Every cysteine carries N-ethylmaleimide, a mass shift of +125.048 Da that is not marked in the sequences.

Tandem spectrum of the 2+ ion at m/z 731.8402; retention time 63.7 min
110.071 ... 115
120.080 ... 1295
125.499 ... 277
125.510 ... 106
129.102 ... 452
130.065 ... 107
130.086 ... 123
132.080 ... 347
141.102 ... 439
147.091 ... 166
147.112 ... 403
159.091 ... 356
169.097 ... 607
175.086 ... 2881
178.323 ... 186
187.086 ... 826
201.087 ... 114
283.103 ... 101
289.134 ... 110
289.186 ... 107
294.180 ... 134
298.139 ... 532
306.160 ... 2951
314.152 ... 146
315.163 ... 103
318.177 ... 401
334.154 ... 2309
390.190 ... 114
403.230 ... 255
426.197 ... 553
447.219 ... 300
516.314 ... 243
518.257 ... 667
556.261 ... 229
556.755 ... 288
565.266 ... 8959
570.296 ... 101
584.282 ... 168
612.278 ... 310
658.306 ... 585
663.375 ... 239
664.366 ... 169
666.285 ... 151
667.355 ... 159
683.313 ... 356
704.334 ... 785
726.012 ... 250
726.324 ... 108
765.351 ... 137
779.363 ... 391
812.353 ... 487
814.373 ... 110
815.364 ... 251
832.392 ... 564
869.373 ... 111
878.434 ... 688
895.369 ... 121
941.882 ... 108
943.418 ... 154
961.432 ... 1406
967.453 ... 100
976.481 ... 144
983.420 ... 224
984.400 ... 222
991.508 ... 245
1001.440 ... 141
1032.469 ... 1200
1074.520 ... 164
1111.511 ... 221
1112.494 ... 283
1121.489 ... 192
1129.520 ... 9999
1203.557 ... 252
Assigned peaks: y1 (147.112), y3 (318.177), y4 (447.219), y5 (518.257), y6 (704.334), y7 (832.392), y8 (961.432), y9 (1032.469), y10 (1129.520), y10++ (565.266), y11++ (658.306), b2 (334.154), y1-H2O (129.102), y1-NH3 (130.086), y7-NH3 (815.364), y8-H2O (943.418), y10-H2O (1111.511), y10-NH3 (1112.494), y10-H2O++ (556.261), y10-NH3++ (556.755), a2 (306.160), int(PA-CO) (141.102), int(PA) (169.097), int(AE) (201.087), int(PAE) (298.139), int(PAEQ) (426.197), int(PAEQW) (612.278), int(PAEQWA) (683.313), imm. F (120.080), imm. W (159.091)
Candidate sequences:
1. FWPAEQWAEGNK	almost certain, 99%
Modifications: none
Formula: C69H91N17O19
Calculated monoisotopic mass: 1461.6677 Da
Cleavages seen: 10 of 11
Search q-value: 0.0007
Order not shown by the fragments: G10-N11

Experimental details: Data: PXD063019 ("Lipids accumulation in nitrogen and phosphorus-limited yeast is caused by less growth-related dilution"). Species listed for the study: Yarrowia lipolytica and Rhodotorula toruloides. Sample details: strain: IFO0880; material: cells; method: label-free data-dependent acquisition, Orbitrap Fusion Lumos. Proteins were cut into peptides with trypsin. Spectra were acquired by HCD fragmentation.